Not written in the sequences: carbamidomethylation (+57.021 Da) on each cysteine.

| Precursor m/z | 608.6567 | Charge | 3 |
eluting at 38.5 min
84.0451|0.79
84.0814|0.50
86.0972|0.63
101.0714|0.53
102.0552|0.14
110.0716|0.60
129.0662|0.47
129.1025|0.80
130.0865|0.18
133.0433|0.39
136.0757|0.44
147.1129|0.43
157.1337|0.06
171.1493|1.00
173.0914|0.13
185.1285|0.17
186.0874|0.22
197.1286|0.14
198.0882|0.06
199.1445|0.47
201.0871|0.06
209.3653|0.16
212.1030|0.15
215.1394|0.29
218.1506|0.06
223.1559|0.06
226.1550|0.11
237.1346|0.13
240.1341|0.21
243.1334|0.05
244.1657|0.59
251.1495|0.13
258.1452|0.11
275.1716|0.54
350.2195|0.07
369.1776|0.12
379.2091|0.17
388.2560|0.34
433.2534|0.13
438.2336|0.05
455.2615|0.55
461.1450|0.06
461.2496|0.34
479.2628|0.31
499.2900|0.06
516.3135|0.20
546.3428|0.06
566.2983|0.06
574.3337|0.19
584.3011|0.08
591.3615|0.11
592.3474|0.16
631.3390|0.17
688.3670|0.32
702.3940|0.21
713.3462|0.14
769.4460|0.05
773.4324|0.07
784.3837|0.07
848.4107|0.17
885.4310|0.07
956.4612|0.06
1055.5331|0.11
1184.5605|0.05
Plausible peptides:
- VVIAEKEVATAEEPNPK | confident
Modifications: none
Elemental formula: C80H134N20O28
Cleavages seen: 10 of 16
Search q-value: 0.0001
Protein match: Nucleosome assembly protein 1 like 4 (NAP1L4, A0ABI7W9H2)
Residues: 141-157
Observed mass: 1822.948 Da
Stretches of unproven order: I3-E7, P14-N15
Fragment assignments:
147.1129: y1
244.1657: y2
455.2615: y4
584.3011: y5
713.3462: y6
784.3837: y7
885.4310: y8
956.4612: y9
1055.5331: y10
199.1445: b2
769.4460: b7
129.1025: y1-H2O
130.0865: y1-NH3
226.1550: y2-H2O
438.2336: y4-NH3
566.2983: y5-H2O
171.1493: a2
84.0451: immonium E-H2O
84.0814: immonium K-NH3
86.0972: immonium L/I
102.0552: immonium E

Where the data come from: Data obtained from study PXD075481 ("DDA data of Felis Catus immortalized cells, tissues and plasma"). The sample is from Felis catus. The sample: material: brain tissue; health: healthy. Cleaved with trypsin. Acquired on Q Exactive HF with HCD.